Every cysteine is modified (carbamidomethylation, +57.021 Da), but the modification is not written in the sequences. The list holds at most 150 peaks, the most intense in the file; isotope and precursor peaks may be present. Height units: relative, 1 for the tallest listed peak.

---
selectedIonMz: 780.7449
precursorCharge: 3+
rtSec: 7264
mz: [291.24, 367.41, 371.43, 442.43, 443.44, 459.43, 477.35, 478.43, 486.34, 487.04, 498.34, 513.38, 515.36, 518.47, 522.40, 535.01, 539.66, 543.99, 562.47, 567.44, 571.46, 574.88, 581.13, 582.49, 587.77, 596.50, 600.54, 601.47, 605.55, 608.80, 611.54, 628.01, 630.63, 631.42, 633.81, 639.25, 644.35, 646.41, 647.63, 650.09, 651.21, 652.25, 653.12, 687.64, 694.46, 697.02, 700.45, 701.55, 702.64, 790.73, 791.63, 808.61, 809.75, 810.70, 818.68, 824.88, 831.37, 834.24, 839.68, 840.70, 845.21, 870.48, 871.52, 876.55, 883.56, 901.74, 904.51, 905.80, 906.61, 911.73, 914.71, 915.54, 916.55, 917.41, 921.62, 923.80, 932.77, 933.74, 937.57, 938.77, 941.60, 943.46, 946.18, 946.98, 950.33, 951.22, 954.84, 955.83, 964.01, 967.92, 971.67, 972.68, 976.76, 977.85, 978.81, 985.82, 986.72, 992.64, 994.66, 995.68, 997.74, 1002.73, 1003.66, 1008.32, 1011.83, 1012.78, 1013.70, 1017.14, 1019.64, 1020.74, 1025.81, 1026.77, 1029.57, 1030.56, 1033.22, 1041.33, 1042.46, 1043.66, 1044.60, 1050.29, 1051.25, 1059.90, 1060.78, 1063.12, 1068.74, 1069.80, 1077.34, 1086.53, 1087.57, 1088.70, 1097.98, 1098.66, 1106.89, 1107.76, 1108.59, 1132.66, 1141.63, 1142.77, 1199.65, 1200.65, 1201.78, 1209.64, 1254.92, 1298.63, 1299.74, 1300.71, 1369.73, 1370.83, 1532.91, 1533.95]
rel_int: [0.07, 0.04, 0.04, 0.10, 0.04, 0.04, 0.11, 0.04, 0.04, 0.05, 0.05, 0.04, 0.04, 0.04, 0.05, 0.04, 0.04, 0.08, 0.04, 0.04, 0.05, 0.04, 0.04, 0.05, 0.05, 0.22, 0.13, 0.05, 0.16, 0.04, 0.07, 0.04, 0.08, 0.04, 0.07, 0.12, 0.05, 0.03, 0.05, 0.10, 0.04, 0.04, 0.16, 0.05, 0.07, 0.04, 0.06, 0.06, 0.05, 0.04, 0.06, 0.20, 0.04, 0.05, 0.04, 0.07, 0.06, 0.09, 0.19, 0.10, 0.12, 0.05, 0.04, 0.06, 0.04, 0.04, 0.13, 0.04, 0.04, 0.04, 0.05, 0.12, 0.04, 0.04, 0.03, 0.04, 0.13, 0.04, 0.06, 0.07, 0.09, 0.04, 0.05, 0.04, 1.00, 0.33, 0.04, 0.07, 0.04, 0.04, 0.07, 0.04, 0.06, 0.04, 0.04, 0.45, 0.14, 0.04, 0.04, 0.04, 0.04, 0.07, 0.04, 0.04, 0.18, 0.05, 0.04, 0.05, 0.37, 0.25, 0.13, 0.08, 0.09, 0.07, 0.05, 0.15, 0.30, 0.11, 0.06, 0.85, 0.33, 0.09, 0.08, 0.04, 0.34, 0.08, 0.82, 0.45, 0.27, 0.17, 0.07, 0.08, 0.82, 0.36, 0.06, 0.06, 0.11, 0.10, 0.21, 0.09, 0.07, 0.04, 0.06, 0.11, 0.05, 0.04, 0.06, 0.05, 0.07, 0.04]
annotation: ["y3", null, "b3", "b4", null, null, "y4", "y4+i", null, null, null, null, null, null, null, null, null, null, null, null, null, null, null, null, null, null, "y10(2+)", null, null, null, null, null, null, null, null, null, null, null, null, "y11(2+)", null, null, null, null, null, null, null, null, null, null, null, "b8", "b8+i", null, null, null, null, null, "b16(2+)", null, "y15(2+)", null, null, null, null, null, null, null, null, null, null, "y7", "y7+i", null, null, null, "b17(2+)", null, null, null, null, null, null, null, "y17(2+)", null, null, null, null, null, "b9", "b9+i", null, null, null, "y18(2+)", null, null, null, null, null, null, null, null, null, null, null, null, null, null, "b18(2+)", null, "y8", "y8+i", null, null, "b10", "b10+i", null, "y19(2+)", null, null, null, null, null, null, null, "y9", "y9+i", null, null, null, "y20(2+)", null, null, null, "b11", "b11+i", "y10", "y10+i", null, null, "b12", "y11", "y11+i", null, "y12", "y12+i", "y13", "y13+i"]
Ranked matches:
1. KLEAPLGVYAVLGNHDWWSGK (prob. 99%)
Modifications: none
Chemical formula: C110H162N28O29
Precursor error: +2.8 ppm
Intensity explained: 44%
Bonds covered: 15 of 20
From protein: Phosphoesterase (Bd3503, Q6MHN7)
Protein positions: 109-129
Measured neutral mass: 2339.213 Da
Residues the ladder does not order: P5-L6, G7-V8, H15-D16, S19-K21

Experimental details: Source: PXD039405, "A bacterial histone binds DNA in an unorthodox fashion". The digestion used trypsin. Fragmentation = CID. The fragment scans are low resolution (about ±0.5 m/z).